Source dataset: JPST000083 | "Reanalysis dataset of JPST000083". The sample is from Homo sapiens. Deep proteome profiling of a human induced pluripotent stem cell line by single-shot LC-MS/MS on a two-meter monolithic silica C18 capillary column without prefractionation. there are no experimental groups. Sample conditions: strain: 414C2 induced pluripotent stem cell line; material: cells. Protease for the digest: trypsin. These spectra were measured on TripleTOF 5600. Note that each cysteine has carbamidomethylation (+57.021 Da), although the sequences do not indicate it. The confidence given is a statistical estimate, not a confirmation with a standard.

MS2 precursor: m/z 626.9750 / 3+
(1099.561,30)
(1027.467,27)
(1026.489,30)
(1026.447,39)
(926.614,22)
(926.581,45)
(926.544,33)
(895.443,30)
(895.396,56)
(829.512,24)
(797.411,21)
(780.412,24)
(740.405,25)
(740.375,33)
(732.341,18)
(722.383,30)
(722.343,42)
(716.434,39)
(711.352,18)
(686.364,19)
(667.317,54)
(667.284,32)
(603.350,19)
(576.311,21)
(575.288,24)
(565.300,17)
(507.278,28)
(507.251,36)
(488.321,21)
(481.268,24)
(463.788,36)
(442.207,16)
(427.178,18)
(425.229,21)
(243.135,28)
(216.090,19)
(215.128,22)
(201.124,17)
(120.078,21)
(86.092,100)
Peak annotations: 507.251 [y_4]; 667.284 [y_5 +C]; 895.396 [y_7 +DL]; 1026.447 [y_8 +M]; 243.135 [b_2 +EL]; 740.375 [b_6]; 575.288 [b_5-H2O]; 120.078 [imm. F]
Putative peptide: ELVHNFLMDLCCSLK
How sure: 90%
Not ruled out: nothing close
Elemental formula: C81H131N21O24S3
Mass error: +10.3 ppm
Bonds covered: 6 of 14
From protein: Nucleolar pre-ribosomal-associated protein 1 (URB1, O60287)
Residues: 305-319
Stretches of unproven order: E1-L2, V3-F6, D9-L10, C12-K15